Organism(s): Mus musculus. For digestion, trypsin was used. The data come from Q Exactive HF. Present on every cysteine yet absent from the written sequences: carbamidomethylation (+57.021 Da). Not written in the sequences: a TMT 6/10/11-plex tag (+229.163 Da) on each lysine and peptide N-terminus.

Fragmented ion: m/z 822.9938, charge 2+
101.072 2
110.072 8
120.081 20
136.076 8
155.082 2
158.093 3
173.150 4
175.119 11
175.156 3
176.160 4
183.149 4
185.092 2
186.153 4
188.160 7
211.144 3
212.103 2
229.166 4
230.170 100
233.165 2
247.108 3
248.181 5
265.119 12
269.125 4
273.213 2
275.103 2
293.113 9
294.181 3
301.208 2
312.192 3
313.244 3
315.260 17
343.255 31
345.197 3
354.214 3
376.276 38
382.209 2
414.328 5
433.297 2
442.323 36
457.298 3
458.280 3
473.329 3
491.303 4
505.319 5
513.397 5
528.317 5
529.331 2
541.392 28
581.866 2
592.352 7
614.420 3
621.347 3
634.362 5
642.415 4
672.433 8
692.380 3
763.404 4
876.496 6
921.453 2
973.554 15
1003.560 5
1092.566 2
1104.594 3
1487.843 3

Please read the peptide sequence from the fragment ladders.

Given a precursor m/z of 822.9938 and a charge of 2+, the neutral mass equals 1643.973 Da.

y ladder, read from the C-terminal end, beginning with water plus a proton (19.018):
y1 376.276: +357.258 = K(+229.16)
y2 491.303: +115.027 = D
y3 592.352: +101.049 = T
y? 876.496: +284.144 = perhaps F + H, or Q + R (order unknown)
y? 973.554: +97.058 = P
y? 1104.594: +131.040 = M
Last y -> MH+ (whole peptide): 540.39 = residues left unassigned

Starting from a proton (1.007), the b series reads from the N-terminus:
b1 343.255: +342.248 = L/I with the terminal +229.16
b2 442.323: +99.068 = V
b3 541.392: +99.069 = V
b4 672.433: +131.041 = M

These singly charged ions give only part of the sequence: LVVMP<gap 284.144>TDK. Read L as L or I.

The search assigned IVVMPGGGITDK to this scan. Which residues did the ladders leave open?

Gap 284.144 -> GGGI (284.148)
The peptide's calculated mass is 1643.969 Da.

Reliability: firm
Marked peaks:
* 376.276 = y1+
* 491.303 = y2+
* 592.352 = y3+
* 876.496 = y7+
* 973.554 = y8+
* 1104.594 = y9+
* 343.255 = b1+
* 442.323 = b2+
* 541.392 = b3+
* 672.433 = b4+
* 315.260 = a1+
* 414.328 = a2+
* 513.397 = a3+
* 212.103 = int(PGG)
* 269.125 = int(PGGG)
* 382.209 = int(PGGGI)
* 230.170 = tag ion